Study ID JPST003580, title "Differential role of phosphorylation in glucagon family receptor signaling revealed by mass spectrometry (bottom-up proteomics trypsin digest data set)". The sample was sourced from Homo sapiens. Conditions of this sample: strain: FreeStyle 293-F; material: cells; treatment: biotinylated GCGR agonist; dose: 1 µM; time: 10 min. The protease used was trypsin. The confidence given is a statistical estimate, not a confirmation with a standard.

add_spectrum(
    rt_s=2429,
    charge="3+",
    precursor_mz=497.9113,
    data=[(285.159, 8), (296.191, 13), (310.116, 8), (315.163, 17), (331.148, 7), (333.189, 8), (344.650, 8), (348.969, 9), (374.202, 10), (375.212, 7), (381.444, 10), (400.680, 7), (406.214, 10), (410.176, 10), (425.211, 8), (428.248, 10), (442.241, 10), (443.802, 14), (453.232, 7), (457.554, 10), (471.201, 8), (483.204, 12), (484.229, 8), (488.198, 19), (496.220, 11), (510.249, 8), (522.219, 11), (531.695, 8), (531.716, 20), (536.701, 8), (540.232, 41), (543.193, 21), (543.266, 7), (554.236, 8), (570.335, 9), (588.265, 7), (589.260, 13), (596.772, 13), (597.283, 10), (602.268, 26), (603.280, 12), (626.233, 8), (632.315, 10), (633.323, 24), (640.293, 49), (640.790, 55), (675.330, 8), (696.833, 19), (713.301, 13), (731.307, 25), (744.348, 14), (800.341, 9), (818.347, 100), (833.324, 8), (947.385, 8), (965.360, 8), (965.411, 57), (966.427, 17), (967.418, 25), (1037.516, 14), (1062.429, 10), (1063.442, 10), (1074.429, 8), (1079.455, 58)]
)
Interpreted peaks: 425.211 y3-NH3, 428.248 internal LSLN, 442.241 y3, 483.204 y7++, 531.716 y8-NH3++, 540.232 y8++, 588.265 y9-NH3++, 596.772 y9++, 602.268 y4, 640.293 y10++, 640.790 y10++ M+1, 696.833 y11++, 713.301 y5-H2O, 731.307 y5, 800.341 y6-H2O, 818.347 y6, 965.411 y7, 1062.429 y8-NH3, 1079.455 y8
Leading candidate: VLSLNFSEC[+57.0215]H[+57.0215]TK 0.70
Measured neutral mass: 1490.712 Da